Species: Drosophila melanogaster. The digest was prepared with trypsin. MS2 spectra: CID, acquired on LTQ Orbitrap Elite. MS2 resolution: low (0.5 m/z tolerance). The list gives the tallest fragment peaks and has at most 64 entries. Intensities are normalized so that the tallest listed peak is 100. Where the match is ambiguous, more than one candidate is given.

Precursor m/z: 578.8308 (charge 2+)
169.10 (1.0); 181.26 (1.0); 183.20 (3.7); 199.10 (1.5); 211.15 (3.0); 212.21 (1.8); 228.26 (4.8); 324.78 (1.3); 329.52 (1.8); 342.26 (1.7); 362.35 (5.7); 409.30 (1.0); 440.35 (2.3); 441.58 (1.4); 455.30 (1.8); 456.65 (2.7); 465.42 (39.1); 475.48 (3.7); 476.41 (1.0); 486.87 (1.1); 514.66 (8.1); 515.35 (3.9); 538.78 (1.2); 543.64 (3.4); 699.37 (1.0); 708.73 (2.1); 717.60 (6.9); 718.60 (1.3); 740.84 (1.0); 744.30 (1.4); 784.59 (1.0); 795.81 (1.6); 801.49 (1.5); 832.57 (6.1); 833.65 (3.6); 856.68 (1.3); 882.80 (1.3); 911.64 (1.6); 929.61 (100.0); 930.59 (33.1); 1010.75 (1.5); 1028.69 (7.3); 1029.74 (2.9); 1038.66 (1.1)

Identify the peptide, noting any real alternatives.
#1 KVPDEILSQK, firm, 99%

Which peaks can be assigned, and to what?
y3 362.35, y4 475.48, y6 717.60, y7 832.57, y8 929.61, y8++ 465.42, y9 1028.69, y9++ 514.66, b2 228.26, b4 440.35, b2-NH3 211.15, y4 iso1 476.41, y6 iso1 718.60, y7 iso1 833.65, y8 iso1 930.59, y9 iso1 1029.74

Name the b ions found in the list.
b2 and b4.

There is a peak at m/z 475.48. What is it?
m/z 475.48 = y4; the last 4 residues (LSQK), charge 1+.